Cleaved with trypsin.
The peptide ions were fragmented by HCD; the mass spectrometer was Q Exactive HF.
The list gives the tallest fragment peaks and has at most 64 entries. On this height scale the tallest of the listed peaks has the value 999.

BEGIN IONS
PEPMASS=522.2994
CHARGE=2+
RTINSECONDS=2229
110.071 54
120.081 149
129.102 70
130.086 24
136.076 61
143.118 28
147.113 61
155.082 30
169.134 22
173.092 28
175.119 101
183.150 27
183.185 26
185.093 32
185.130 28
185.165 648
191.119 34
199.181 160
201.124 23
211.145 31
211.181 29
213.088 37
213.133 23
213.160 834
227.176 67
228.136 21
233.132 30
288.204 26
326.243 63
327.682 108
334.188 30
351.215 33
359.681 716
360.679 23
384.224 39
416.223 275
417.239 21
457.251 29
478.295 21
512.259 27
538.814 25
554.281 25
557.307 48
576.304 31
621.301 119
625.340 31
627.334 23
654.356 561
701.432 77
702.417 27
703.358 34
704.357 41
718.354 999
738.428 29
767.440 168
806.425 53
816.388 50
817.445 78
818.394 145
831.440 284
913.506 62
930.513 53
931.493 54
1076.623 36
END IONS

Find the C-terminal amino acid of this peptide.
It is arginine (R).

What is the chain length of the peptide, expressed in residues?
Its length is 9 residues.

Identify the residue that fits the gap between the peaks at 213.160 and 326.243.
Peak-to-peak difference 113.083; matches leucine or isoleucine (L/I), residue mass 113.084.

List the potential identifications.
* LVLPGM[+15.9949]LER	secure

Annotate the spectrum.
175.12,y1
621.30,y5
718.35,y6
359.68,y6++
831.44,y7
416.22,y7++
930.51,y8
213.16,b2
326.24,b3
557.31,y5-CH4SO
654.36,y6-CH4SO
327.68,y6-CH4SO++
767.44,y7-CH4SO
384.22,y7-CH4SO++
185.17,a2
155.08,internal PG
183.15,internal LP-CO
211.15,internal LP

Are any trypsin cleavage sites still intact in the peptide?
None present.

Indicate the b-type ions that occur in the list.
b2 and b3.

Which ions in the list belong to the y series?
y1, y5, y6, y7 and y8.